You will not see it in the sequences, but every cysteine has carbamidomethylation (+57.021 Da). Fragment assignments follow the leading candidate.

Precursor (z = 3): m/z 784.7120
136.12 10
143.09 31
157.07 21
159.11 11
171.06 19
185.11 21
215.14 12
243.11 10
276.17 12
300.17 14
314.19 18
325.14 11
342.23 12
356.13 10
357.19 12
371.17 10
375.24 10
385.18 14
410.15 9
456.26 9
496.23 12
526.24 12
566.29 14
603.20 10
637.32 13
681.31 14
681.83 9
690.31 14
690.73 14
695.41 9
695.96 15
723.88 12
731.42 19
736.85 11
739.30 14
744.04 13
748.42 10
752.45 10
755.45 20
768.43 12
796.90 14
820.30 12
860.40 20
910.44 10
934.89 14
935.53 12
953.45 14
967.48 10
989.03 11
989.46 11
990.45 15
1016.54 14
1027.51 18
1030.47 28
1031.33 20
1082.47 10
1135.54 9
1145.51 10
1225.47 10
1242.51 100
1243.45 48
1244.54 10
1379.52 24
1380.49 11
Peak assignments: {"1242.51": "y12", "1243.45": "y12 13C", "143.09": "a2", "1030.47": "y10", "1379.52": "y13", "157.07": "y1-H2O", "1031.33": "y10 13C", "860.40": "b8", "171.06": "b2", "739.30": "y7", "385.18": "a4", "300.17": "b3", "690.31": "y13++ or b13++", "934.89": "y17++", "681.31": "b13-H2O++ or y13-H2O++", "496.23": "y4", "820.30": "y15++", "1380.49": "y13 13C", "1145.51": "y11", "136.12": "Y immonium", "1225.47": "y12-NH3", "1082.47": "y20-H2O++ or a10", "695.41": "b7-H2O", "456.26": "a5"}
Ranking:
- AVELATQFIHPDGSFGGEYASR, confident
Mods: none
Calculated monoisotopic mass: 2351.1182 Da
Mass error: -1.7 ppm
Share of listed intensity explained: 49%
Backbone bonds with an ion: 11 of 21
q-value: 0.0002
Protein: Uncharacterized protein (Tery_3614, Q10YI8)
Location: 266-287
Precursor neutral mass: 2351.114 Da

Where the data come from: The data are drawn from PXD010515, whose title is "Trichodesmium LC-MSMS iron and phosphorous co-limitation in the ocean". Sample organism: Trichodesmium erythraeum IMS101. The protease used was trypsin. Mass spectrometer: Orbitrap Fusion. Expect fragment mass errors of up to 0.5 m/z.